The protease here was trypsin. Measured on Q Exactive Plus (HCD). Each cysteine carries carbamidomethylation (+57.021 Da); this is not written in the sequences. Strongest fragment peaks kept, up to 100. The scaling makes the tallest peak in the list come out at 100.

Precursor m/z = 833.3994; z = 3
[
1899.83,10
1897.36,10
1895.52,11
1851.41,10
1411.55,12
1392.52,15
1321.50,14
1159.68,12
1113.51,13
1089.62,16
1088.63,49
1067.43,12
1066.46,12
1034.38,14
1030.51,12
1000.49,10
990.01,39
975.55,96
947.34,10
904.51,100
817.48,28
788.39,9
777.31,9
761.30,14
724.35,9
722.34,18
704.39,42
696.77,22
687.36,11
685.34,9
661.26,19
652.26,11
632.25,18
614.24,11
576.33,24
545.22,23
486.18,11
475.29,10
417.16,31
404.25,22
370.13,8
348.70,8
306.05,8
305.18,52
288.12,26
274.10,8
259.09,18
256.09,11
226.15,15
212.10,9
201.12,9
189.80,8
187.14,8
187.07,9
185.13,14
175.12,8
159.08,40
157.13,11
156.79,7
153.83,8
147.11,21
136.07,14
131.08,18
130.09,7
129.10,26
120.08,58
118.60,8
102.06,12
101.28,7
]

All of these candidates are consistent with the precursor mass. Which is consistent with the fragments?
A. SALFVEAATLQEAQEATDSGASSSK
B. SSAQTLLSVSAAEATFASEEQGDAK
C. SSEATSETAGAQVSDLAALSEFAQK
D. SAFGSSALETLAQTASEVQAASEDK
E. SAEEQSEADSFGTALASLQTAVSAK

Option E, SAEEQSEADSFGTALASLQTAVSAK. b and y ions matched: 2 for A, 1 for B, 1 for C, 2 for D and 17 for E.

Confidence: confident
Peaks accounted for: 102.06 = imm E, 120.08 = imm F, 129.10 = y1-H2O, 130.09 = y1-NH3, 131.08 = a2, 147.11 = y1, 157.13 = internal AL-CO, 159.08 = b2, 185.13 = internal AL, 187.07 = internal AD, 201.12 = y2-NH3, 256.09 = internal ADS-H2O, 259.09 = internal EE, 274.10 = internal ADS, 288.12 = b3, 305.18 = y3, 404.25 = y4, 417.16 = b4, 475.29 = y5, 545.22 = b5, 576.33 = y6, 614.24 = b6-H2O, 632.25 = b6, 687.36 = y7-NH3, 704.39 = y7, 761.30 = b7, 817.48 = y8, 904.51 = y9, 975.55 = y10, 1034.38 = b10, 1088.63 = y11, 1321.50 = b13-H2O